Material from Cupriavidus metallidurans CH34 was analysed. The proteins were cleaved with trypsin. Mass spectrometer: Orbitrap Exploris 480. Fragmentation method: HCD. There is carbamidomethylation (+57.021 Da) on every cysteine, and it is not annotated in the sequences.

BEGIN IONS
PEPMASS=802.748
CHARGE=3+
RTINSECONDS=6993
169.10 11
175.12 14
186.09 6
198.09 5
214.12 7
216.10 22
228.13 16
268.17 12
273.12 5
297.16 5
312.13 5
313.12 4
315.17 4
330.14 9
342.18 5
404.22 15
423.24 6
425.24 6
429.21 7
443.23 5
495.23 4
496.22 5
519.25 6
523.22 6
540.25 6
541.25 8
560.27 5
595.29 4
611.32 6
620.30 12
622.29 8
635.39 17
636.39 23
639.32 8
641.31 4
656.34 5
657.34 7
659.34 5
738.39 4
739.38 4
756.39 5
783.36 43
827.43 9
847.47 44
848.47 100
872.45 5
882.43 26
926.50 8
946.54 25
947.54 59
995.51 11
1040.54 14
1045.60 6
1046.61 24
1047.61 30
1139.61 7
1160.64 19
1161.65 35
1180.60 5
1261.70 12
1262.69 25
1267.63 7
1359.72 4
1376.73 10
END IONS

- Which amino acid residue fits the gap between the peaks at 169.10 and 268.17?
  Gap: 99.07 | Match: valine (V) | Residue mass: 99.07

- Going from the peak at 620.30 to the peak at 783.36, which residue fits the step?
  The residue mass of tyrosine (Y) is 163.06, which matches the gap of 163.06.

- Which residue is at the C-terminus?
  Arginine (R).

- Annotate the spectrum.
  783.36 is y7 | 882.43 is y8 | 404.22 is y4 | 1040.54 is b10 | 175.12 is y1 | 620.30 is y6 | 268.17 is b3 | 995.51 is y9 | 169.10 is b2 | 827.43 is b8 | 926.50 is b9 | 1267.63 is y12 | 1139.61 is b11 | 519.25 is y5 | 659.34 is PGLYEV internal | 273.12 is SGQ internal | 560.27 is PGLYE internal | 1180.60 is y11

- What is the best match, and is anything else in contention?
  APVPGLYEVNVSGQLVYTDATGR
How sure: almost certain
Alternative assignments: -

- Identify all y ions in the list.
  y1, y4, y5, y6, y7, y8, y9, y11 and y12.

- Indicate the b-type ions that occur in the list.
  b2, b3, b8, b9, b10 and b11.